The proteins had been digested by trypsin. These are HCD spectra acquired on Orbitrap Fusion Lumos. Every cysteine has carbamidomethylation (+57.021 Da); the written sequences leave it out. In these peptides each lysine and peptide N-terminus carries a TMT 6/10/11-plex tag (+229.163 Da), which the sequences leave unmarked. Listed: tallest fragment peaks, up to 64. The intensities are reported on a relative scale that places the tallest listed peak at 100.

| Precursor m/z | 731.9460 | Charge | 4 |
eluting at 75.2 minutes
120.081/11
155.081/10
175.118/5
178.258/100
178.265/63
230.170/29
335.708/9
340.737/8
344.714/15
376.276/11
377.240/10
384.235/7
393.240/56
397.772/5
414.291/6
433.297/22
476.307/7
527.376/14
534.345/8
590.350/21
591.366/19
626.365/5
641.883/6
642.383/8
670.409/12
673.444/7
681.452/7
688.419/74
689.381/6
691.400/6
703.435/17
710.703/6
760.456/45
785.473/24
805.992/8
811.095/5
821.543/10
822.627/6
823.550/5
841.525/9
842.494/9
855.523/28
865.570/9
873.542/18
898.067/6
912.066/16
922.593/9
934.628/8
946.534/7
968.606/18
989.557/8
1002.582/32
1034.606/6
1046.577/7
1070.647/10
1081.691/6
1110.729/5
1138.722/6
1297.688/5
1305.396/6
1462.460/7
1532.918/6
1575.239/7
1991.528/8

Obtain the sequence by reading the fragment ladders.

The precursor m/z of 731.9460 at charge 4+ translates to a neutral mass of 2923.755 Da.

With water plus a proton (19.018) as the starting point, the y ladder from the C-terminus reads:
y1 376.276: +357.258 = K(+229.16)
y2 433.297: +57.021 = G
y3 534.345: +101.048 = T
y4 591.366: +57.021 = G
y5 688.419: +97.053 = P
y6 785.473: +97.054 = P
y7 842.494: +57.021 = G
y8 989.557: +147.063 = F
From: last y ion; to: whole peptide (MH+); difference: 1935.21 = a gap of unknown composition

b series, N-terminal residue first, counted from a proton (1.007):
b1 377.240: +376.233 = F with the terminal +229.16
b2 476.307: +99.067 = V
b3 590.350: +114.043 = N
b4 703.435: +113.085 = L/I
b5 760.456: +57.021 = G
b6 873.542: +113.086 = L/I
b7 1002.582: +129.040 = E

Between the cleavages of b 1002.582 and y 989.557, by the precursor mass: 933.63 = a gap of unknown composition

The steps fix FVNLGLE(933.63 Da)FGPPGTGK, where a mass stands for residues that they leave open. Any L could be I.

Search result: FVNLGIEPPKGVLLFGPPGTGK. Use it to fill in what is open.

- PPK[+229.1629]GVLL: calculated 933.621, observed 933.63
Whole peptide: calculated 2923.751 Da, measured 2923.755.

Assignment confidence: 99%
Ions assigned: 688.419 is y_5, 393.240 is y_6++, 760.456 is b_5, 1002.582 is b_7, 230.170 is tag ion, 855.523 is b_12++, 785.473 is y_6, 433.297 is y_2, 590.350 is b_3, 591.366 is y_4, 968.606 is b_14++, 873.542 is b_6, 703.435 is b_4, 912.066 is b_13++, 344.714 is y_5++, 670.409 is y_5-H2O, 120.081 is Imm-F, 376.276 is y_1, 377.240 is b_1, 821.543 is internal PPKGVL, 155.081 is internal GP, 1070.647 is b_16++, 842.494 is y_7, 335.708 is y_5-H2O++, 989.557 is y_8, 534.345 is y_3, 805.992 is b_11++, 476.307 is b_2, 384.235 is y_6-H2O++